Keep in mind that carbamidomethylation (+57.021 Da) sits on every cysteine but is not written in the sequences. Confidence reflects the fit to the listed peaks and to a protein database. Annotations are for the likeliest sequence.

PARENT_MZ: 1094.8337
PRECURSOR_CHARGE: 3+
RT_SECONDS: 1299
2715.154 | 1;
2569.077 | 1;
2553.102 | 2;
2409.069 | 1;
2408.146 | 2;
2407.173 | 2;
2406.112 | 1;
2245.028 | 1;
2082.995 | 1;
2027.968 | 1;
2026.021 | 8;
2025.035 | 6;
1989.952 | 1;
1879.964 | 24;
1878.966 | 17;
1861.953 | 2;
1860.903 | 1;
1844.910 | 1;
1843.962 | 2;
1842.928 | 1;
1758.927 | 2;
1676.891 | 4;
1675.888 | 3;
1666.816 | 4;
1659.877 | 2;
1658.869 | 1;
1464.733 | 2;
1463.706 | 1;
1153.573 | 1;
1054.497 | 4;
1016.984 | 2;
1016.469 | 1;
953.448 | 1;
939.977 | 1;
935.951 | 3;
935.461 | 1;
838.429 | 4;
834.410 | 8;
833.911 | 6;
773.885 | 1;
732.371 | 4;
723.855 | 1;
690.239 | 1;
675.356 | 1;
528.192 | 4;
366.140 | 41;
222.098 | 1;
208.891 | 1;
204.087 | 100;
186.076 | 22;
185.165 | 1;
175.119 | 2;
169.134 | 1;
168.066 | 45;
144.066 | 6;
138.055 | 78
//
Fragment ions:
  138.055 oxonium HexNAc fragment
  144.066 oxonium HexNAc fragment
  168.066 oxonium HexNAc-2H2O
  175.119 y1
  185.165 a2
  186.076 oxonium HexNAc-H2O
  204.087 oxonium HexNAc
  366.140 oxonium HexHexNAc
  528.192 oxonium Hex2HexNAc
  675.356 y5
  723.855 y12-NH3²⁺
  732.371 y12²⁺
  838.429 y6
  939.977 Y1²⁺
  953.448 y7
  1054.497 y8
  1153.573 y9
  1463.706 y12
  1675.888 Y0
  1676.891 Y0 M+1
  1878.966 Y1
  1879.964 Y1 M+1
  2025.035 Y1+Fuc
  2406.112 Y4
Call: VLPVN[Glycan:HexNAc4Hex4Fuc1]VTDYCQLVR (90%)
Modified residues: an N-glycan of composition HexNAc4Hex4Fuc1 on N5
Theoretical neutral mass: 3281.4630 Da
Share of listed intensity explained: 85%
Bond coverage: 7 of 13
Protein's organism: Homo sapiens
Residues the ladder does not order: V1-L2, P3-N5, C10-V13

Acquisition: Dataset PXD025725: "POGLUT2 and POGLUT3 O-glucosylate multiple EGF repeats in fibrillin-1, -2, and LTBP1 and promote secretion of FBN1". The biological material was derived from Homo sapiens. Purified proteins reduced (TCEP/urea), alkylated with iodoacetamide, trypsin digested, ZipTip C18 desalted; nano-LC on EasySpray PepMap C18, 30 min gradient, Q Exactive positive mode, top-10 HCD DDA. Enzyme: trypsin. The instrument in this experiment was Q Exactive; ions were fragmented by HCD.